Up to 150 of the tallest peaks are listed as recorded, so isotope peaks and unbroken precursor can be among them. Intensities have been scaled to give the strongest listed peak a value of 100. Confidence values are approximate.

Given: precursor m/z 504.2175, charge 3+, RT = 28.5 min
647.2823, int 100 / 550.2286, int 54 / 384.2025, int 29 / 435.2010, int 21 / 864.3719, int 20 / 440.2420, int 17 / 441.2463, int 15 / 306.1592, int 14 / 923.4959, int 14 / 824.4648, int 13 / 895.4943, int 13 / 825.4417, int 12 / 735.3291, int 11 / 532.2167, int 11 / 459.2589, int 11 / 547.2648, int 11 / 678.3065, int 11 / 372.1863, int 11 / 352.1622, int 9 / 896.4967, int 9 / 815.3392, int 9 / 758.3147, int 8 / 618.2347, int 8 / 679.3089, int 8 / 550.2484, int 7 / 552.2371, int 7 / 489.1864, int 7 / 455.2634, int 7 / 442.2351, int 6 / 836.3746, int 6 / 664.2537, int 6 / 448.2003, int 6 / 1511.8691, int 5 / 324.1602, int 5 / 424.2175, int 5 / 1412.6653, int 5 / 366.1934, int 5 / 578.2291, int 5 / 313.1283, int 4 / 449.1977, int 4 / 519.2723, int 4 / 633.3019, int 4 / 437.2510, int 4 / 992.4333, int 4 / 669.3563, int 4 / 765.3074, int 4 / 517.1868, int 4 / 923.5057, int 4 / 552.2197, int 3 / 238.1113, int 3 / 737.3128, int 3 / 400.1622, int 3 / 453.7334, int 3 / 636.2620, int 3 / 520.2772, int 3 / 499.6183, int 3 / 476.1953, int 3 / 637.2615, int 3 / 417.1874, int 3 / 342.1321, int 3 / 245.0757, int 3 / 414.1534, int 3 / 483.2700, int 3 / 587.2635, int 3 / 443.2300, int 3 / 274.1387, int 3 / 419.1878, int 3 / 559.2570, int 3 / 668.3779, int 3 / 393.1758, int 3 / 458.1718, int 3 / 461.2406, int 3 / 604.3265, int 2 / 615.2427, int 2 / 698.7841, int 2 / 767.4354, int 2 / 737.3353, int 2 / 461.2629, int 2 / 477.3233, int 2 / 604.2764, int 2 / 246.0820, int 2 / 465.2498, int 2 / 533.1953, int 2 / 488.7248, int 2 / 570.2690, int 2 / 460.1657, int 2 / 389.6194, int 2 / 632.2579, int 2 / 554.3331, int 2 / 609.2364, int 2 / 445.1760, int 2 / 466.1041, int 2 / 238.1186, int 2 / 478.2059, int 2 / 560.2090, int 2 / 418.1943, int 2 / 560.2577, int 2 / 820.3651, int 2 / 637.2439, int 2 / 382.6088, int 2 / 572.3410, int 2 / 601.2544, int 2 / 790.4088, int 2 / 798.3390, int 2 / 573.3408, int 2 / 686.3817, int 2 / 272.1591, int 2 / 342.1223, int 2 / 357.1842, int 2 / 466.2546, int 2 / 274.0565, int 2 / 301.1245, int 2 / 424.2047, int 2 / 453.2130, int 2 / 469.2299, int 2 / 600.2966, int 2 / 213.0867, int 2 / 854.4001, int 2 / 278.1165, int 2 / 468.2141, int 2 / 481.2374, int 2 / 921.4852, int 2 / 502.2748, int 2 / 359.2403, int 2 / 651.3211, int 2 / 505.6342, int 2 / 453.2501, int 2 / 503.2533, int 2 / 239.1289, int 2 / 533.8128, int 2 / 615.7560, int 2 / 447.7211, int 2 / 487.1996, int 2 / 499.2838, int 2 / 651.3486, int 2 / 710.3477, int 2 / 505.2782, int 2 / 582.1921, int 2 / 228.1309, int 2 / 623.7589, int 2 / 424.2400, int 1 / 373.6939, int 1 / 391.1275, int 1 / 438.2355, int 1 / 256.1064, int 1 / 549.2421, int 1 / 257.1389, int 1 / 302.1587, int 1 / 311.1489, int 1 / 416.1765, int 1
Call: VFHYMGEPDEMR
Est. probability: 99%
Elemental formula: C66H95N17O20S2
Calculated monoisotopic mass: 1509.6381 Da
Explained intensity: 44%
Bonds covered: 8 of 11
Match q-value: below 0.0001
From protein: 4-deoxy-L-threo-5-hexosulose-uronate ketol-isomerase (kduI, B8H5V5)
Precursor neutral mass: 1509.631 Da
Order not fixed by the main ion series: V1-H3, M11-R12
Matched peaks: 213.09 [PD internal], 245.08 [DE internal], 274.14 [b4++], 306.16 [y2+], 342.13 [EPD internal], 366.19 [b3-H2O+], 384.20 [b3+], 417.19 [y3-H2O+], 435.20 [y3+], 448.20 [FHY internal], 519.27 [a4+], 532.22 [y4-H2O+], 547.26 [b4+], 550.23 [y4+], 623.76 [y10-H2O++], 647.28 [y5+], 678.31 [b5+], 679.31 [b5+ isotope], 735.33 [b6+], 758.31 [y6-H2O+], 815.34 [y7-H2O+], 836.37 [a7+], 864.37 [b7+]

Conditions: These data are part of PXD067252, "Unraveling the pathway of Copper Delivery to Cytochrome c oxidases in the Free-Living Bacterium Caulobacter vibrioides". Sample: Caulobacter vibrioides NA1000. Recorded for this sample: strain: NA1000; material: whole cells. Protease for the digest: trypsin. Tandem mass spectra were obtained on timsTOF Pro.